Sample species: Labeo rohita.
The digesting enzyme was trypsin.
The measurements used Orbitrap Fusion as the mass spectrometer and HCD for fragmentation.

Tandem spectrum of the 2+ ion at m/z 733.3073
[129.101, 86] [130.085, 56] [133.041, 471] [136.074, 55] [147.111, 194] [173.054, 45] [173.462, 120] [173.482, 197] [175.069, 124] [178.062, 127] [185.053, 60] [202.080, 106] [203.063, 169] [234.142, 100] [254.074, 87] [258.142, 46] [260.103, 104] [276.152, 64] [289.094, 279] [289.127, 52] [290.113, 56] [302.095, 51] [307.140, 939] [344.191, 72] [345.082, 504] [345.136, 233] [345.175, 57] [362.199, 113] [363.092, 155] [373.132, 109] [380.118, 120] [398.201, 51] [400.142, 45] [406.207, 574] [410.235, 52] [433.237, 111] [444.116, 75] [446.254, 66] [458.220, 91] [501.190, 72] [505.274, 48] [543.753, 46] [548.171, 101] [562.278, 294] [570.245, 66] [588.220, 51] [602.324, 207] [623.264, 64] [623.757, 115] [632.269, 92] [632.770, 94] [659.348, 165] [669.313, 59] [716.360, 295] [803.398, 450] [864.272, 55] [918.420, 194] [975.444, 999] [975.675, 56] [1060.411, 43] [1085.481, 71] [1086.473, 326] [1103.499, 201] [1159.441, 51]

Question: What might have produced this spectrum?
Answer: DSC(+57.02)QGDSGGPVVC(+57.02)K (almost certain, 99%)

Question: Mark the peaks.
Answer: y1-H2O at 129.101; y1-NH3 at 130.085; imm. C(cam) at 133.041; y1 at 147.111; internal GD at 173.054; a2 at 175.069; b2-H2O at 185.053; internal SGG at 202.080; b2 at 203.063; internal VC(+57.02) at 260.103; internal C(+57.02)Q at 289.094; y2-H2O at 289.127; y2-NH3 at 290.113; y2 at 307.140; b3-H2O at 345.082; b3 at 363.092; y3 at 406.207; y4 at 505.274; b5 at 548.171; y5 at 602.324; y12-H2O²⁺ at 623.264; y12-NH3²⁺ at 623.757; y12²⁺ at 632.269; y12²⁺ isotope at 632.770; y6 at 659.348; y7 at 716.360; y8 at 803.398; b9 at 864.272; y9 at 918.420; y10 at 975.444; y11-H2O at 1085.481; y11-NH3 at 1086.473; y11 at 1103.499

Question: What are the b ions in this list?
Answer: b2, b3, b5 and b9.